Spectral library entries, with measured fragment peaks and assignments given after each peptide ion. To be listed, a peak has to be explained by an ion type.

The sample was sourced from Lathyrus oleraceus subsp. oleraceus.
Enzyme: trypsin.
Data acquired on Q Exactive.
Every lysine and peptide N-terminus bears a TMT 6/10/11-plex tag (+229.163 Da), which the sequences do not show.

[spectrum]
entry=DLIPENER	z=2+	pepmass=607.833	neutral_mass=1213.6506
(112.09 8) [imm. R-NH3]
(175.12 63) [y1]
(199.11 19) [internal PE-CO]
(227.10 27) [internal PE]
(230.17 66) [tag ion]
(341.15 18) [internal PEN]
(345.20 86) [b1]
(401.18 17) [y3-NH3]
(418.20 29) [y3]
(430.29 29) [a2]
(458.28 100) [b2]
(470.19 16) [internal PENE]
(543.37 17) [a3]
(571.37 80) [b3]
(627.27 31) [y5-NH3]
(644.30 46) [y5]
(757.38 10) [y6]
(797.46 12) [b5]
(870.47 52) [y7]
(1214.66 54) [parent]
Conf.: confident, 98%